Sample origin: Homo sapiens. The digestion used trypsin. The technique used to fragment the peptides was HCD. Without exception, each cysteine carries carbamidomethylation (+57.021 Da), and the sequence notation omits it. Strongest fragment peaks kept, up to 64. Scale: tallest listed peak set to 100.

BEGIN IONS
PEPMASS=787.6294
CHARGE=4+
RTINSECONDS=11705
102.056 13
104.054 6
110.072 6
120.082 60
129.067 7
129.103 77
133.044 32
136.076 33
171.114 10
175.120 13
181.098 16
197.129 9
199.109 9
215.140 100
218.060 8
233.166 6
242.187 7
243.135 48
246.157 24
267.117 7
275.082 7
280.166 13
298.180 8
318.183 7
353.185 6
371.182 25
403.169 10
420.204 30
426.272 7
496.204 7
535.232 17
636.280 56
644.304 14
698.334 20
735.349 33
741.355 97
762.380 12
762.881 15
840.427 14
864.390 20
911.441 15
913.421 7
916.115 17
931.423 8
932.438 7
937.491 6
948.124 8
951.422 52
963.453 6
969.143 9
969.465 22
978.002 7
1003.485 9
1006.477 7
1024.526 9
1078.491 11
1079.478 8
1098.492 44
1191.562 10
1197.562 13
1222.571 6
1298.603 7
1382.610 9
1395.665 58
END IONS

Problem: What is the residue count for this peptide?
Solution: 28 residues in total.

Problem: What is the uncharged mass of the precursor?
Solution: Neutral mass = 4 × (m/z − 1.00728) = 3146.488 Da.

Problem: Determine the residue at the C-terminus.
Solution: R (arginine).

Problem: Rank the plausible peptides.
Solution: LECGGSAM(ox)EDKGLFIKPTVFSEVTDNMR
Reliability: confident, 99%

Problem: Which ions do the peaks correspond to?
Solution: 175.120 -> y1; 420.204 -> y3; 535.232 -> y4; 636.280 -> y5; 735.349 -> y6; 864.390 -> y7; 951.422 -> y8; 1098.492 -> y9; 1197.562 -> y10; 1298.603 -> y11; 1395.665 -> y12; 698.334 -> y12++; 762.380 -> y13++; 243.135 -> b2; 403.169 -> b3; 948.124 -> b26+++; 215.140 -> a2; 171.114 -> int GL; 181.098 -> int PT-H2O; 199.109 -> int PT; 218.060 -> int CG; 242.187 -> int IK; 275.082 -> int CGG; 280.166 -> int PTV-H2O; 298.180 -> int PTV; 318.183 -> int GLF; 426.272 -> int KPTV; 102.056 -> immonium E; 104.054 -> immonium M; 120.082 -> immonium F; 133.044 -> immonium C(cam); 762.881 -> y13++ 13C
Likely also present: SIHLACTAGIFDAYVPPEGDAR (3+, m/z 787.39): 246.157 -> y2; 644.304 -> y6; 741.355 -> y7; 840.427 -> y8; 911.441 -> b9; 1003.485 -> y9; 1024.526 -> b10